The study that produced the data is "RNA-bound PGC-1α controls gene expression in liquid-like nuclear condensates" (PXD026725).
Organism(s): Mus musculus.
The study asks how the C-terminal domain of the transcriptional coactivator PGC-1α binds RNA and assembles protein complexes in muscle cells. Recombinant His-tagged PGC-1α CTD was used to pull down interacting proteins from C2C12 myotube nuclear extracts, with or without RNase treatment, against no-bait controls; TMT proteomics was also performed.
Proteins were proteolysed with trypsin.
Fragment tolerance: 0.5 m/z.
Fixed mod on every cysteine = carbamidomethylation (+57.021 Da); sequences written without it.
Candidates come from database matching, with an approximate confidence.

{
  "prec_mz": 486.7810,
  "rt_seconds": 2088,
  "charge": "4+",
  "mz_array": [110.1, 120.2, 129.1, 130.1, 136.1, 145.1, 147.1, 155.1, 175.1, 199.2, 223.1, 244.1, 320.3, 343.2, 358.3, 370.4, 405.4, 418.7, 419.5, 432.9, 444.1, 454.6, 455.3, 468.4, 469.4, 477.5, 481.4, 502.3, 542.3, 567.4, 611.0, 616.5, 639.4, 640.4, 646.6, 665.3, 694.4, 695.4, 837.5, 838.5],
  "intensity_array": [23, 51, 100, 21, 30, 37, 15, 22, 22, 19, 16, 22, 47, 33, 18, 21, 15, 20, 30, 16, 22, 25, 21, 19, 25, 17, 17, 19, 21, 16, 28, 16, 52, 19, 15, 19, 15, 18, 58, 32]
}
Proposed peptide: TAPGPTKLGNVAPTPAKPAR (99%)
Mods: none; Calculated mass: 1943.0952 Da; Error: -0.2 ppm; Share of listed intensity explained: 39%; Cleavages seen: 7 of 19; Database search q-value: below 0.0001; Protein: Treacle protein (Tcof1, O08784); Location: 235-254; Organism: Mus musculus; Measured neutral mass: 1943.095 Da
Peak identities: 145.1 a2, 155.1 b2-H2O, 175.1 y1, 320.3 y6++, 343.2 y3, 419.5 y8++, 469.4 b10++, 542.3 y5, 639.4 y6, 640.4 y6 13C, 646.6 y13++, 837.5 y8, 838.5 y8 13C